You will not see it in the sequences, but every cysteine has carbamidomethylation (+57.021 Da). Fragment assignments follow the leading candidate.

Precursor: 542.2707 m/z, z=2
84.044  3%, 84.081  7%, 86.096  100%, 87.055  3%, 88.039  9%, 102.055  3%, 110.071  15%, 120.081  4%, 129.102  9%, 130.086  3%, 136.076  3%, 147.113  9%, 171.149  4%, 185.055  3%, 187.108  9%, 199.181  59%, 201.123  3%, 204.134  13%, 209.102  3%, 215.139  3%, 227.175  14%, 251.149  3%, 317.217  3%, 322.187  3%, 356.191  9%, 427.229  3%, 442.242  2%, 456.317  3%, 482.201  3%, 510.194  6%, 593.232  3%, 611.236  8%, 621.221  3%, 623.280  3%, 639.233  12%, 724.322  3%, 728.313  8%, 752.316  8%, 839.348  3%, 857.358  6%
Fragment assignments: no ion series assigned
Best hit: unassigned
Neutral mass: 1082.527 Da

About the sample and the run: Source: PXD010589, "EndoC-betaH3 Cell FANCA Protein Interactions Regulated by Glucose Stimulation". The sample is from Homo sapiens. The sample: strain: EndoC-betaH3; material: cell lysate immunoprecipitate; treatment: glucose 5 mM; extract: co-immunoprecipitation eluate, in-gel digest.